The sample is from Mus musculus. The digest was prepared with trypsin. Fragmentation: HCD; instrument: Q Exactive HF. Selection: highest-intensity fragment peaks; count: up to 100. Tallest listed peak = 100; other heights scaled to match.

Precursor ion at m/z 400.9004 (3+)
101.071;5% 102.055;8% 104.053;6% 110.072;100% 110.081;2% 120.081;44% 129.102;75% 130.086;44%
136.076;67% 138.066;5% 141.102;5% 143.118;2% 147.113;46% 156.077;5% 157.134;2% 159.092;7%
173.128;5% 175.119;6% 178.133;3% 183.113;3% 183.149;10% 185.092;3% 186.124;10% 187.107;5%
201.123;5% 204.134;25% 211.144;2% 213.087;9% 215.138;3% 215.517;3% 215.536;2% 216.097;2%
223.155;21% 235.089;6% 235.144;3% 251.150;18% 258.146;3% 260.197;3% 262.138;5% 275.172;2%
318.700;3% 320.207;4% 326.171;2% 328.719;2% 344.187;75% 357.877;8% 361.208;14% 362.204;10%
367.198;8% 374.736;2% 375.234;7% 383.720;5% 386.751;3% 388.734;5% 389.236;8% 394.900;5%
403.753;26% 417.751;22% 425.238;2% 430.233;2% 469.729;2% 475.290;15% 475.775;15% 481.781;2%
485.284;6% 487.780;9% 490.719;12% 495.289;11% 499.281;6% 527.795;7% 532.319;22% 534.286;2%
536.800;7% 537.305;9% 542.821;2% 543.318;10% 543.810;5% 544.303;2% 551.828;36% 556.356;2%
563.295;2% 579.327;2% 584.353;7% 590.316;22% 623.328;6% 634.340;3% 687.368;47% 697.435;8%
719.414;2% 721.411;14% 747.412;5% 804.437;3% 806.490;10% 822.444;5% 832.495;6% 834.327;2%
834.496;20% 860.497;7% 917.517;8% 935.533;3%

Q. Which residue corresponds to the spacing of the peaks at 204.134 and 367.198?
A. The spacing comes out at 163.064. That corresponds to tyrosine (Y), residue mass 163.063.

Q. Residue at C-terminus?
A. The residue is lysine (K).

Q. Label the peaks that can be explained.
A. 147.113 is y1+ | 204.134 is y2+ | 367.198 is y3+ | 537.305 is y5+ | 475.775 is y9++ | 532.319 is y10++ | 251.150 is b2+ | 721.411 is b7+ | 361.208 is b7++ | 834.496 is b8+ | 417.751 is b8++ | 499.281 is b9++ | 527.795 is b10++ | 129.102 is y1-H2O+ | 130.086 is y1-NH3+ | 186.124 is y2-H2O+ | 187.107 is y2-NH3+ | 719.414 is y7-H2O+ | 223.155 is a2+ | 394.900 is precursor-H2O+++ | 173.128 is int. SL-CO | 183.113 is int. SL-H2O | 201.123 is int. SL | 258.146 is int. SLG | 110.072 is imm(H) | 136.076 is imm(Y)

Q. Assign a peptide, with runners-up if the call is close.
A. HLGRSLGLYGK
Match confidence: 99%